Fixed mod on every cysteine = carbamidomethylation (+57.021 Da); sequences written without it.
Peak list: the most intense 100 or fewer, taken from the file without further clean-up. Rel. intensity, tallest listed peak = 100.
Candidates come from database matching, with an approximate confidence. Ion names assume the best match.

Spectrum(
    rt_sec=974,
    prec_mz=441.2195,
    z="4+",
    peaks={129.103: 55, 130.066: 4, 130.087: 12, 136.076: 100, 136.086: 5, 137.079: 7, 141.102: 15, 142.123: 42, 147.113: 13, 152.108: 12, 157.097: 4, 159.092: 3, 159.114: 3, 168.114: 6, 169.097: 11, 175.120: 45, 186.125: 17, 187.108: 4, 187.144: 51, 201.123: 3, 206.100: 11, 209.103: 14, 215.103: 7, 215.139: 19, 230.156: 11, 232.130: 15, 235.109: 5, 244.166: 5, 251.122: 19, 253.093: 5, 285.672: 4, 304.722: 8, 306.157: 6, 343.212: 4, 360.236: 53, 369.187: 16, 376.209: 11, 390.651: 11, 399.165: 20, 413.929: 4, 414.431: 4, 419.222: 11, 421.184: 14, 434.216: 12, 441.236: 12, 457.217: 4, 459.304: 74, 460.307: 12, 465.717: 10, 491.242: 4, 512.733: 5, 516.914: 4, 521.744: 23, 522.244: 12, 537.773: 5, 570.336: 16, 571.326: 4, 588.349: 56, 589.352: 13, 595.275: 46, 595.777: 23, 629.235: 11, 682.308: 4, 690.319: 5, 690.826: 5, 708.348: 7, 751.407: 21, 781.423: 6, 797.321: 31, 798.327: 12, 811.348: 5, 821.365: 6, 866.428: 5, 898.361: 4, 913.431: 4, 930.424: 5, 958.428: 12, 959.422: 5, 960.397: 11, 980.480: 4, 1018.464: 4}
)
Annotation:
* 136.076 = imm Y
* 459.304 = y4
* 588.349 = y5
* 129.103 = internal-VG-CO
* 360.236 = y3
* 187.144 = a2
* 175.120 = y1
* 751.407 = y6
* 215.139 = b2
* 186.125 = internal-GK
* 570.336 = y5-H2O
* 141.102 = internal-PA-CO
* 421.184 = internal-PAHD
* 209.103 = internal-AH
* 589.352 = y5 M+1
* 460.307 = y4 M+1
* 169.097 = internal-PA
* 230.156 = y4 2+
* 376.209 = y6 2+
* 137.079 = imm Y M+1
* 306.157 = internal-PAH
* 690.826 = y11 2+ M+1
* 253.093 = internal-HD
* 866.428 = y7
* 690.319 = y11 2+
* 285.672 = y5-H2O 2+
* 157.097 = internal-VG
* 980.480 = y8
* 571.326 = y5-NH3
* 343.212 = y3-NH3
ID: ITPAHDFNDYEVGKR
ID confidence: 99%
Modifications: none
Theoretical neutral mass: 1760.8482 Da
Error: +0.4 ppm

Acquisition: The proteins had been digested by trypsin. Mass spectrometer: Q Exactive. Fragmentation method: HCD.